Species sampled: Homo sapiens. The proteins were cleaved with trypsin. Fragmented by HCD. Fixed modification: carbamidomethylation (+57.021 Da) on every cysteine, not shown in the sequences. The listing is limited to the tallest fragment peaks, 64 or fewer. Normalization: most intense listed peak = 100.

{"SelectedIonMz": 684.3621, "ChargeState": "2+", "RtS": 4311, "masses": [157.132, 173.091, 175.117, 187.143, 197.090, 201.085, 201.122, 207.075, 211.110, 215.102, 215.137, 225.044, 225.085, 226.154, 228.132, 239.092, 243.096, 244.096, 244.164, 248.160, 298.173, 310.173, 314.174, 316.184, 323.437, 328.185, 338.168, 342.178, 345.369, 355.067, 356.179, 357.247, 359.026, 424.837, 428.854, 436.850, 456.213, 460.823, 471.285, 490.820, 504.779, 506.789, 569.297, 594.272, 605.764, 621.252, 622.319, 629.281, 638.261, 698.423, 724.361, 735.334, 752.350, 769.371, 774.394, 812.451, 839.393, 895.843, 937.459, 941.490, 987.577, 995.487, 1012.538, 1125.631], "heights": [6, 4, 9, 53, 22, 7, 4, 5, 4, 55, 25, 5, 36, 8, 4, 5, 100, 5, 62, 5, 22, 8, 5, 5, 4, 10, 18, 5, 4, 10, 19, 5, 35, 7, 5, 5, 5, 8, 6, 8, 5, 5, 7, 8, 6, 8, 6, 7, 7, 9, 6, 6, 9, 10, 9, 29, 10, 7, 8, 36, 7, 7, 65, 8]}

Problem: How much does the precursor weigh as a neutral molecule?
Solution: 1366.710 Da; that is (m/z − 1.00728) times 2.

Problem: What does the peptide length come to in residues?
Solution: It has 12 residues.

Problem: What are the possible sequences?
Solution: (+42.01)-EALAENNLNLPK (prob. 99%)

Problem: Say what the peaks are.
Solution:
m/z 243.10: b2
m/z 1012.54: y9
m/z 244.16: y2
m/z 215.10: a2
m/z 941.49: y8
m/z 225.09: b2-H2O
m/z 812.45: y7
m/z 356.18: b3
m/z 338.17: b3-H2O
m/z 328.19: a3
m/z 698.42: y6
m/z 226.15: y2-H2O
m/z 1125.63: y10
m/z 995.49: y9-NH3
m/z 201.09: internal-AE
m/z 471.29: y4
m/z 357.25: y3
m/z 456.21: internal-NNLN
m/z 173.09: internal-AE-CO
m/z 228.13: internal-NL

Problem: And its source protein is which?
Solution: Interleukin-6 (IL6, P05231), residues 83 to 94.

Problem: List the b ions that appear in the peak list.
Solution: b2 and b3.